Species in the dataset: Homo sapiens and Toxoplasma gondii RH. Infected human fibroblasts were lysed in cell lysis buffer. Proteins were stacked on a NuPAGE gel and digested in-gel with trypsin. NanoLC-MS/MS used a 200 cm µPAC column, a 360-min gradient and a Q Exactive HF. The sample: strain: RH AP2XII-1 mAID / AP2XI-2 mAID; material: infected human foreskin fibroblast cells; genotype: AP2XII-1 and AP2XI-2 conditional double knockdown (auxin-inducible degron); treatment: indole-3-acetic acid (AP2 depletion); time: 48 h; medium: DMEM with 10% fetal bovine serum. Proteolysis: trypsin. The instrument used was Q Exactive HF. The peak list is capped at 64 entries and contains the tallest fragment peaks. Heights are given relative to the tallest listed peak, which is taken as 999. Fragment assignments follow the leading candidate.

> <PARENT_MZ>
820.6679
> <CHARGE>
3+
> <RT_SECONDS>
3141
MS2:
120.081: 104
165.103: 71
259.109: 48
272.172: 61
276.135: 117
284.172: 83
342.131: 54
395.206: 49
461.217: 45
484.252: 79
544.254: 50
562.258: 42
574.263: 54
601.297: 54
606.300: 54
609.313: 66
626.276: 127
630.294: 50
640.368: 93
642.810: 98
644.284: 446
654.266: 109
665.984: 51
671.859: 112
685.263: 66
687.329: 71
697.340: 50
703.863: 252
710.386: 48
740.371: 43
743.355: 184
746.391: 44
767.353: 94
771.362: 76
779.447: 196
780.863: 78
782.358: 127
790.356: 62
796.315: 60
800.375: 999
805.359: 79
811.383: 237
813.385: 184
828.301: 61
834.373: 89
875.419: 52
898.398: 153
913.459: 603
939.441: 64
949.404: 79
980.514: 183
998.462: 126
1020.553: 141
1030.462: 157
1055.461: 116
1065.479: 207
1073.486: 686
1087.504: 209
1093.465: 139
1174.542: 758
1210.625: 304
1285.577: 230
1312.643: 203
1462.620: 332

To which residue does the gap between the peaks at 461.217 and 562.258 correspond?
The difference is 101.041, which corresponds to threonine (T), residue mass 101.048.

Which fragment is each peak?
284.172,y2
484.252,y4
644.284,y5
743.355,y6
800.375,y7
913.459,y8
1073.486,y9
1174.542,y10
1462.620,y12
276.135,b2
461.217,b4
562.258,b5
395.206,y3-H2O
626.276,y5-H2O
782.358,y7-H2O
1285.577,y11-NH3
259.109,b2-NH3
544.254,b5-H2O
120.081,Imm-F

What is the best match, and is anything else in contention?
1) FQGQTC(+57.02)EM(+15.99)C(+57.02)QTC(+57.02)LGVC(+57.02)AEHK, secure, 99%

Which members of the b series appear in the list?
b2, b4 and b5.

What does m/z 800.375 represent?
Assignment for m/z 800.375: y7, i.e. the last 7 residues (GVCAEHK), charge 1+.

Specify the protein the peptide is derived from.
Integrin beta-1 (ITGB1, P05556, Homo sapiens), residues 625 to 644.